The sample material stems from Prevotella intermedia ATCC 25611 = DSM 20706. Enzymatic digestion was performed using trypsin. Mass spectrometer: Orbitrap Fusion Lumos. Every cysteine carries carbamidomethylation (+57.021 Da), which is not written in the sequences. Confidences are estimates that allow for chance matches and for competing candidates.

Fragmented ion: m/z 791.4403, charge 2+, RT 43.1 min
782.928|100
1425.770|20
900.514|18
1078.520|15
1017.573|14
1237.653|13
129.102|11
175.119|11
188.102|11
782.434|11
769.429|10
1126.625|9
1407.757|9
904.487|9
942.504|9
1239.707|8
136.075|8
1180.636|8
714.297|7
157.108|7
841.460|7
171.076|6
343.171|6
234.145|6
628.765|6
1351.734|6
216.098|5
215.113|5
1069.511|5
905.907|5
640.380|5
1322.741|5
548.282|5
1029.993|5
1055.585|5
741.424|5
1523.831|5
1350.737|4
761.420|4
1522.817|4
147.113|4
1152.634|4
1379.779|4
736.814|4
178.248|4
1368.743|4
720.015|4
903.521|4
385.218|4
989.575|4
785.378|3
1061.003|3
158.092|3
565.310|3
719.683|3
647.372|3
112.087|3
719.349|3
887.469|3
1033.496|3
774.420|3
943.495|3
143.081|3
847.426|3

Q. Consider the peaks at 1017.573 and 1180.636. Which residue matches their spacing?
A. gap=163.063; residue=tyrosine (Y); residue mass=163.063

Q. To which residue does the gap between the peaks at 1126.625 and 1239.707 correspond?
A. Subtraction gives 113.082, which matches the residue mass of leucine or isoleucine (L/I) (113.084).

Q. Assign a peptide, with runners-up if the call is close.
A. RGEIALTYIYGIGR (confidence 0.99)

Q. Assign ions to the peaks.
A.
mz,ion
112.09,imm R-17
136.08,imm Y
157.11,y1-18
158.09,y1-17
175.12,y1
215.11,y2-17
343.17,b3
385.22,y4-17
548.28,y5-17
565.31,y5
640.38,b6
741.42,b7
782.43,precursor-18(2+)
782.93,precursor-17(2+)
841.46,y7
887.47,b8-17
904.49,b8
942.50,y8
989.58,a9
1017.57,b9
1055.59,y9
1126.63,y10
1152.63,a10
1180.64,b10
1237.65,b11
1239.71,y11
1322.74,a12
1350.74,b12
1351.73,y12-17
1368.74,y12
1407.76,b13
1425.77,y13

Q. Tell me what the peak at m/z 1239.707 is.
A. For m/z 1239.707, the assignment is y11: the last 11 residues (IALTYIYGIGR), charge 1+.